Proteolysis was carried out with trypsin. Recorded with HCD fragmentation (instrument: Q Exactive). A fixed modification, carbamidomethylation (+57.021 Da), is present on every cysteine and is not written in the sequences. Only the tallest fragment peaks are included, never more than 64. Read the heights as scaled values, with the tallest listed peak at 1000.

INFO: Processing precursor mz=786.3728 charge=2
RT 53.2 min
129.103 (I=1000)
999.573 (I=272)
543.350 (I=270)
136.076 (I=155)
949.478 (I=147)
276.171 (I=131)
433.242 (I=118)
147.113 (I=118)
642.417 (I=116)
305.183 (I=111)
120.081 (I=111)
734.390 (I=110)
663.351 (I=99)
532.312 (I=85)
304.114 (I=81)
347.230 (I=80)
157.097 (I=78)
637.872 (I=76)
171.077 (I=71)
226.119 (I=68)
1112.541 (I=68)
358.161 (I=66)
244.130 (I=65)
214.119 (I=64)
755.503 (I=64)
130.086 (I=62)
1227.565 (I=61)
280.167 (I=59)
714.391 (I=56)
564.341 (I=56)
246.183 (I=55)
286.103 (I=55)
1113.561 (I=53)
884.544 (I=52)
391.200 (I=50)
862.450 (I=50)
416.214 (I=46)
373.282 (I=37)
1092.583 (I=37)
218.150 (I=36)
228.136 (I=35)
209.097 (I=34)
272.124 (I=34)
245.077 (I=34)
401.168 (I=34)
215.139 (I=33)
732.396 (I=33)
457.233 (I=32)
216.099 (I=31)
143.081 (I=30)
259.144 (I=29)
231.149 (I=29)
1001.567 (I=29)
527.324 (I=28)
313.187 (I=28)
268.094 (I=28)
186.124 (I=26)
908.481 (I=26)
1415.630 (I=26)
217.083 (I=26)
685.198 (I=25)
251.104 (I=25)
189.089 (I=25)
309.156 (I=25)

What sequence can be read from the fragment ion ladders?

The uncharged mass of the precursor at m/z 786.3728 (2+) is 1570.731 Da.

y ions, from the C-terminus, starting at water plus a proton (19.018):
y1 147.113: +128.095 = K
y2 218.150: +71.037 = A
y3 305.183: +87.033 = S
y4 433.242: +128.059 = Q
y5 532.312: +99.070 = V
y6 663.351: +131.039 = M
y7 734.390: +71.039 = A
y8 862.450: +128.060 = Q
y9 949.478: +87.028 = S
y10 1112.541: +163.063 = Y
y11 1227.565: +115.024 = D
Difference between MH+ and the last y ion: 344.17 = an unread stretch

b ladder, starting at 1.007 for a proton, read from the N-terminus:
b(n) 157.097: +156.090 = a gap that could be R, or G + V
b(n) 244.130: +87.033 = S

Across the two ladders, b 244.130 to the complement of y 1227.565: 101.05 = T

From these steps alone: <156.090>STDYSQAMVQSAK.

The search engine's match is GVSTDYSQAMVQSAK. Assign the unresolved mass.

GV weighs 156.090, for the gap of 156.090.
Peptide mass: 1570.730 Da (calculated).

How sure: 99%
Peak assignments: {"y1 +K": 147.113, "y2 +A": 218.150, "y3 +S": 305.183, "y4 +Q": 433.242, "y5 +V": 532.312, "y6 +M": 663.351, "y7 +A": 734.390, "y8 +Q": 862.450, "y9 +S": 949.478, "y10 +Y": 1112.541, "y11 +D": 1227.565, "b2 +GV": 157.097, "b3 +S": 244.130, "y1-NH3": 130.086, "y4-NH3": 416.214, "b3-H2O": 226.119, "a2": 129.103, "internal-ST-H2O": 171.077, "internal-ST": 189.089, "internal-SQ": 216.099, "internal-TD": 217.083, "internal-VQ": 228.136, "internal-YS": 251.104, "internal-STD-H2O": 286.103, "internal-STD": 304.114, "imm(Y)": 136.076}